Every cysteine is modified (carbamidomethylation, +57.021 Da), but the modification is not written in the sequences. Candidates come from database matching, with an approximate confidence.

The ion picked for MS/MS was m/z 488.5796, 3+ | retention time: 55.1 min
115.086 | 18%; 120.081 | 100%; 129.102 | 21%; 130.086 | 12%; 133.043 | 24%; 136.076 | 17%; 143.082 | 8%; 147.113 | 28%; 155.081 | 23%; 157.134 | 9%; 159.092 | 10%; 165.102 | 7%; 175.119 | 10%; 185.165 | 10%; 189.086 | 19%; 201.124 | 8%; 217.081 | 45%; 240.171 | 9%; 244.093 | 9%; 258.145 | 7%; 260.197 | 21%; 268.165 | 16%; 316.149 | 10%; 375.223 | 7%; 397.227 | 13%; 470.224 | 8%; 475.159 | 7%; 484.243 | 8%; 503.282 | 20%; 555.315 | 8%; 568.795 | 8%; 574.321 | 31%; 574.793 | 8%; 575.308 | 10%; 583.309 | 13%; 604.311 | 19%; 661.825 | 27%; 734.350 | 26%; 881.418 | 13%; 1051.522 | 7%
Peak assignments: immonium F at 120.081, y1-H2O at 129.102, y1-NH3 at 130.086, immonium C(cam) at 133.043, y1 at 147.113, PG internal at 155.081, a2 at 189.086, b2 at 217.081, GAD internal at 244.093, y2 at 260.197, PGI internal at 268.165, b3 at 316.149, y3 at 375.223, b5 at 470.224, y5 at 503.282, a6 at 555.315, y6 at 574.321, y11^2 at 574.793, b6 at 583.309, y7 at 734.350, y8 at 881.418, y10 at 1051.522
Candidate sequences: {"SEVPGIFCAGADLK": "99%"}
Modifications: only the fixed ones; Formula: C64H102N16O21S; Calculated mass: 1462.7126 Da; Mass error: +3.0 ppm; Intensity explained: 69%; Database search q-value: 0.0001

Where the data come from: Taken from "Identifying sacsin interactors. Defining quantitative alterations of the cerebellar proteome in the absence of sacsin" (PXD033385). The study covers Homo sapiens and Mus musculus. Conditions of this sample: strain: C57BL/6; material: cerebellum; genotype: wild type; extract: whole tissue lysate (8 M urea); method: Orbitrap Exploris 480. Proteins were digested with trypsin. Dissociation method: HCD.